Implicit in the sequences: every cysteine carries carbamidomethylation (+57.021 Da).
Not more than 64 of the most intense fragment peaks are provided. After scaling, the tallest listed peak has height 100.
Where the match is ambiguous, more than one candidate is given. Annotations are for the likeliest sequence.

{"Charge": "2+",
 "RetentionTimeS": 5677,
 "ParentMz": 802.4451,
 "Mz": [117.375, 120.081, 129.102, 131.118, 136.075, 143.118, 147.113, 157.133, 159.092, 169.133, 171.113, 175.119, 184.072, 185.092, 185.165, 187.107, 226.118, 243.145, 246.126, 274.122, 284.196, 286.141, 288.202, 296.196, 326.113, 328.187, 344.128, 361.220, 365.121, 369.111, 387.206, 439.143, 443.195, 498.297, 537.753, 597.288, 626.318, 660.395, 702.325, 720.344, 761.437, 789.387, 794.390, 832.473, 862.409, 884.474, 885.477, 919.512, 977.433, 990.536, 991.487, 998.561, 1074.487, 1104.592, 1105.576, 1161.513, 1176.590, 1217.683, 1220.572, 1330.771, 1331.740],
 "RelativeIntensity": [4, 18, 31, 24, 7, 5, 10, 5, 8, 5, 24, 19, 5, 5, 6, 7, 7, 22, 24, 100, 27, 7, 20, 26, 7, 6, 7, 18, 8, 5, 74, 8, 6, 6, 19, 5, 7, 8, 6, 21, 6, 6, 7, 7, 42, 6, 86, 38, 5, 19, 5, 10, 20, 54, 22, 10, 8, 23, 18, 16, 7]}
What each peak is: y1 +K at 147.113 | y6 at 660.395 | y7 +T at 761.437 | y8 +A at 832.473 | y9 +S at 919.512 | y10 +A at 990.536 | y11 +N at 1104.592 | y12 +I at 1217.683 | y13 +L at 1330.771 | b2 +IC at 274.122 | b3 +L at 387.206 | y1-H2O at 129.102 | a2 at 246.126
What it could be:
1. ICLINASATGTEILK	strong
Elemental formula: C69H122N18O23S
Calculated monoisotopic mass: 1602.8651 Da
From protein: NEDD8-activating enzyme E1 regulatory subunit (NEMVEDRAFT_v1g182319, A7RV71)
Residues: 32-46

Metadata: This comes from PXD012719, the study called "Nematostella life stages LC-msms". Sample from Nematostella vectensis. Proteins were subjected to digestion with trypsin. Precursors were fragmented using HCD; instrument: Q Exactive.